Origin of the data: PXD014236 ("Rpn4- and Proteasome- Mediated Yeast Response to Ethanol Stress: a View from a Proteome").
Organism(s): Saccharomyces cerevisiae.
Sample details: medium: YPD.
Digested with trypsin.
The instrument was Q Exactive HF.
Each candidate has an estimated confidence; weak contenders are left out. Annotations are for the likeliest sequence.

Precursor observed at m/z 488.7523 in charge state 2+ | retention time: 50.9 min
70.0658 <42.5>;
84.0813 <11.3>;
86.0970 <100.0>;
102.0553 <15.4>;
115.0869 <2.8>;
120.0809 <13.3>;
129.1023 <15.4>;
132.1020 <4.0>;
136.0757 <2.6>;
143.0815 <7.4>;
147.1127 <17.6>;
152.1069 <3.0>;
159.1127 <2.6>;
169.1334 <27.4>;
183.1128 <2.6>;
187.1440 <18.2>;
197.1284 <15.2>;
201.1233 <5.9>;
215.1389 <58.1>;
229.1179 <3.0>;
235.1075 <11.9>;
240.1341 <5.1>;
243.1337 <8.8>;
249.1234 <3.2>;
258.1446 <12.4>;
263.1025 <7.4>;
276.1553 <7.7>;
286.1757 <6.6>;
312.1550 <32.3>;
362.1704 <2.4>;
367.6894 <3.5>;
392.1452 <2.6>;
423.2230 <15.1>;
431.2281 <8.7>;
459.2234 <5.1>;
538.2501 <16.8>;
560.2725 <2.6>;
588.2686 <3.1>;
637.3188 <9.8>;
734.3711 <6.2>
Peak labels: 147.1127 y1 +K | 276.1553 y2 +E | 423.2230 y3 +F | 538.2501 y4 +D | 637.3188 y5 +V | 734.3711 y6 +P | 367.6894 y6++ | 243.1337 b2 +LE | 129.1023 y1-H2O | 258.1446 y2-H2O | 215.1389 a2 | 169.1334 internal PV-CO | 197.1284 internal PV | 235.1075 internal DF-CO | 263.1025 internal DF | 312.1550 internal PVD | 362.1704 internal VDF | 392.1452 internal DFE | 459.2234 internal PVDF | 588.2686 internal PVDFE | 70.0658 Imm-P | 84.0813 Imm-K-NH3 | 86.0970 Imm-L/I | 102.0553 Imm-E | 120.0809 Imm-F
Match: LEPVDFEK
Match confidence: 99%
Error: -1.3 ppm | Share of listed intensity explained: 85% | Species: Saccharomyces cerevisiae | Precursor neutral mass: 975.490 Da | Residues whose order the peaks leave open: L1-E2